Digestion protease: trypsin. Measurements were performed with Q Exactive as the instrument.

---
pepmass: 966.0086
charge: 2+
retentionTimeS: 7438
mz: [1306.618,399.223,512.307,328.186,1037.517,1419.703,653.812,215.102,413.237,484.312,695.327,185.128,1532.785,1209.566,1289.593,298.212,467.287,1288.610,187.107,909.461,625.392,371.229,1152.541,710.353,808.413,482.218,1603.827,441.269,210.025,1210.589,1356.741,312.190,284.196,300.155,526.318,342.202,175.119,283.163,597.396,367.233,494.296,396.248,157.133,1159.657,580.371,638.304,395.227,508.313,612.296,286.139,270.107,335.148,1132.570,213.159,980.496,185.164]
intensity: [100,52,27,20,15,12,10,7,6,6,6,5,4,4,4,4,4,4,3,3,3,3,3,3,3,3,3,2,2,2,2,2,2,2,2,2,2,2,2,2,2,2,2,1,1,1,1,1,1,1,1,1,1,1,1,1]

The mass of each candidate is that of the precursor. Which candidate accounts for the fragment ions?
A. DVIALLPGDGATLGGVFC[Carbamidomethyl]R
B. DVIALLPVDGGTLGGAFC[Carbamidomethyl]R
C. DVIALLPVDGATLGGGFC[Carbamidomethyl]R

A - DVIALLPGDGATLGGVFC[Carbamidomethyl]R. b and y ions matched: 22 for A, 15 for B and 15 for C.

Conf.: very high
Annotated peaks: {"y(13)": 1306.618, "b(4)": 399.223, "b(5)": 512.307, "b(3)": 328.186, "y(10)": 1037.517, "y(14)": 1419.703, "y(13)²⁺": 653.812, "b(2)": 215.102, "a(5)": 484.312, "y(6)": 695.327, "int. IA": 185.128, "y(15)": 1532.785, "y(12)": 1209.566, "y(13)-NH3": 1289.593, "int. IAL": 298.212, "y(13)-H2O": 1288.610, "a(2)": 187.107, "y(8)": 909.461, "b(6)": 625.392, "a(4)": 371.229, "y(11)": 1152.541, "y(14)²⁺": 710.353, "y(7)": 808.413, "y(3)": 482.218, "y(16)": 1603.827, "int. VIA": 284.196, "y(1)": 175.119, "a(6)": 597.396, "b(5)-H2O": 494.296, "int. IA-CO": 157.133, "y(5)": 638.304, "int. PGD": 270.107, "y(2)": 335.148, "int. VI": 213.159, "y(9)": 980.496, "int. VI-CO": 185.164}